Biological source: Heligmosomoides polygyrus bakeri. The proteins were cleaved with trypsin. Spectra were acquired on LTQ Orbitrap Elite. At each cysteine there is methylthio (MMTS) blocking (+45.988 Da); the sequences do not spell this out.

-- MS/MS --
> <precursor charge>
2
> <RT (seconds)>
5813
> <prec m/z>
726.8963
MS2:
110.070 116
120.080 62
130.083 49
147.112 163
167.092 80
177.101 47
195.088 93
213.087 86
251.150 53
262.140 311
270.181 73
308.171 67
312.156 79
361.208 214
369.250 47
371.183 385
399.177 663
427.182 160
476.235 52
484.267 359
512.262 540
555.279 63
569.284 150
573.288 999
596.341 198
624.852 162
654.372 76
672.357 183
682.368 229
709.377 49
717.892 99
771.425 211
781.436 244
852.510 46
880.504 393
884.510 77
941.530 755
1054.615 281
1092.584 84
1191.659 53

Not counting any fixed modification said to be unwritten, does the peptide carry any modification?
None.

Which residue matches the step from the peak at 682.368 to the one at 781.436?
Observed difference: 99.068. Matching residue: valine (V). Residue mass: 99.068.

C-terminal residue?
Lysine, i.e. K.

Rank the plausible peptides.
1. GFGHIGIVVPDVDK	99%

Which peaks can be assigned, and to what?
110.07 is Imm-H, 120.08 is Imm-F, 147.11 is y1, 167.09 is int. GH-CO, 177.10 is a2, 195.09 is int. GH, 213.09 is int. PD, 251.15 is int. HI, 262.14 is y2, 270.18 is int. GIV, 308.17 is int. GHI, 312.16 is int. VPD, 361.21 is y3, 369.25 is int. GIVV, 371.18 is a4, 399.18 is b4, 427.18 is int. PDVD, 476.24 is y4, 484.27 is a5, 512.26 is b5, 555.28 is y5-H2O, 569.28 is b6, 573.29 is y5, 624.85 is y12++, 654.37 is a7, 672.36 is y6, 682.37 is b7, 717.89 is precursor-H2O++, 771.43 is y7, 781.44 is b8, 852.51 is a9, 880.50 is b9, 884.51 is y8, 941.53 is y9, 1054.62 is y10, 1092.58 is b11, 1191.66 is b12

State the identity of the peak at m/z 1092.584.
The identity of the m/z 1092.584 peak is b11: the first 11 residues (GFGHIGIVVPD), charge 1+.

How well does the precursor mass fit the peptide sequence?
The theoretical m/z is 726.8959, which gives an error of +0.5 ppm.

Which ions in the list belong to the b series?
b4, b5, b6, b7, b8, b9, b11 and b12.

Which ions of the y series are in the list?
y1, y2, y3, y4, y5, y6, y7, y8, y9, y10 and y12.